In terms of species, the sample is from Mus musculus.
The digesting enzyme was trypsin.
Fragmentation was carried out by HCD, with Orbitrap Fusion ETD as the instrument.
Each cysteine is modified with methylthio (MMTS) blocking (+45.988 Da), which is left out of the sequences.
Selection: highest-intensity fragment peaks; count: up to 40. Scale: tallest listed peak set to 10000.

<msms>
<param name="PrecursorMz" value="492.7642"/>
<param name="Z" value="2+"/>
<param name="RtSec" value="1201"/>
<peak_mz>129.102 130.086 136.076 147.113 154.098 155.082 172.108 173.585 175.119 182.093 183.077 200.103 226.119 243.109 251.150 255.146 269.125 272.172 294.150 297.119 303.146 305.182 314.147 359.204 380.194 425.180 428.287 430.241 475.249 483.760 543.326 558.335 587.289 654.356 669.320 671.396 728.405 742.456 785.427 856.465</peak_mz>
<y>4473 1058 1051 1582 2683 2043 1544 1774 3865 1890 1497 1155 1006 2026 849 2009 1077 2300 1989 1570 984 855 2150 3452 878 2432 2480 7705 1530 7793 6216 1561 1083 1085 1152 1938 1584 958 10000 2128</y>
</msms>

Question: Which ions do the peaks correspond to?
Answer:
* 785.43 = y8
* 483.76 = precursor-H2O²⁺
* 430.24 = y4
* 543.33 = y5
* 175.12 = y1
* 359.20 = y3
* 425.18 = b5-NH3
* 272.17 = y2
* 314.15 = b4
* 856.47 = y9
* 243.11 = int(GGQ)
* 255.15 = y2-NH3
* 182.09 = b2-H2O
* 728.41 = y7
* 297.12 = b4-NH3
* 172.11 = a2
* 183.08 = b2-NH3
* 200.10 = b2
* 654.36 = y6-NH3

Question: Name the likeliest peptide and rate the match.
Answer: QAGGQLASPR
Match probability: 99%

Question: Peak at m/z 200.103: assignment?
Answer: m/z 200.103 = b2; the first 2 residues (QA), charge 1+.

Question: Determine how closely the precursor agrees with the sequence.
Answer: theoretical_mz=492.7647; error=-1.0 ppm.

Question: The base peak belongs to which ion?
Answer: At m/z 785.427: y8, corresponding to the last 8 residues (GGQLASPR), charge 1+.